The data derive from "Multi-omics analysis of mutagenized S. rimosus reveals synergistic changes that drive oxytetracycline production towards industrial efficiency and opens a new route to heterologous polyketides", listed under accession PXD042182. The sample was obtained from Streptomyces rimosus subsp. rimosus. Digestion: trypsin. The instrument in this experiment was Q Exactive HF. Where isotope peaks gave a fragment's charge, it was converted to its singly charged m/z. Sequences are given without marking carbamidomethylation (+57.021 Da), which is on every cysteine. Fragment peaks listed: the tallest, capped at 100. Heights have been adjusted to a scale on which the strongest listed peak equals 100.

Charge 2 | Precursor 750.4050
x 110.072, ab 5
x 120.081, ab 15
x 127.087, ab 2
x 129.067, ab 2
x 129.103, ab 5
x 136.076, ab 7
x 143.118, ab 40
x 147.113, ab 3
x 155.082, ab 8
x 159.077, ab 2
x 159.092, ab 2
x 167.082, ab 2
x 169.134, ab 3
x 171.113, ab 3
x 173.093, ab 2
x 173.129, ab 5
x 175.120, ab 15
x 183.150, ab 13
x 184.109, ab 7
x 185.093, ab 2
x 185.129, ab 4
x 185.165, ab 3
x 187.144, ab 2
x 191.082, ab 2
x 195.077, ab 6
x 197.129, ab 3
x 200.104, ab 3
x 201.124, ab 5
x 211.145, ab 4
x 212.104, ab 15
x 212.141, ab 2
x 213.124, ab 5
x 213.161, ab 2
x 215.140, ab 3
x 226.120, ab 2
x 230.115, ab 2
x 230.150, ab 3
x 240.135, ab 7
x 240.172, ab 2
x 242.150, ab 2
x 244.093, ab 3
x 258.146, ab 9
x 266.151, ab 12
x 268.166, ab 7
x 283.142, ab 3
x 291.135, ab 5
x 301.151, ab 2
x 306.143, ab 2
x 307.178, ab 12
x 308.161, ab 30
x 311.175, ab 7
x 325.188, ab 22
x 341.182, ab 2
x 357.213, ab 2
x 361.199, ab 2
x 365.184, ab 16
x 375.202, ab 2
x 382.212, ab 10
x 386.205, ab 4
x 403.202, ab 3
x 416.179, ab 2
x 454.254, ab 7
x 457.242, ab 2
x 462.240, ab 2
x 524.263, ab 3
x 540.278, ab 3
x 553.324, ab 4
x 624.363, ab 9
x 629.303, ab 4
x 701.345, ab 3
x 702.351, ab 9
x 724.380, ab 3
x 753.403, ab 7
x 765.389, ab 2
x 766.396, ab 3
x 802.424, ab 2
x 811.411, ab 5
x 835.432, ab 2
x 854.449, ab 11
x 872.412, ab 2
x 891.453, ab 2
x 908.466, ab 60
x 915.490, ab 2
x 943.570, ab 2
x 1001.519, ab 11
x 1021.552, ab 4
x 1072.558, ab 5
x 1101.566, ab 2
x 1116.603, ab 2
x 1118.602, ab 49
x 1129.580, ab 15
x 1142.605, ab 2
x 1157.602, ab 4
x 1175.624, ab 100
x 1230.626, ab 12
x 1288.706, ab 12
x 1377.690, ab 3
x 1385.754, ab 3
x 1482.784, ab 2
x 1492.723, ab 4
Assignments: y1 (175.12), y2 (361.20), y3 (524.26), y5 (724.38), y6 (811.41), y7 (908.47), y8 (1021.55), y9 (1118.60), y10 (1175.62), y11 (1288.71), y12 (1385.75), b2 (212.10), b3 (325.19), b4 (382.21), y9-NH3 (1101.57), b2-NH3 (195.08), b3-H2O (307.18), b3-NH3 (308.16), b4-NH3 (365.18), b5-NH3 (462.24), a2 (184.11), internal-GP-CO (127.09), internal-IG-CO (143.12), internal-GP (155.08), internal-PS-H2O (167.08), internal-IG (171.11), internal-SI-CO (173.13), internal-PI-CO (183.15), internal-PS (185.09), internal-SI (201.12), internal-PI (211.15), internal-PIG (268.17), immonium Y (136.08), immonium W (159.09)
Sequences that fit:
* NPIGPLPSSIYWR (firm)
Modified residues: none | Theoretical neutral mass: 1498.7932 Da | Precursor error: +1.5 ppm | Bond coverage: 11 of 12 | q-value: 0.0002 | Stretches of unproven order: S9-I10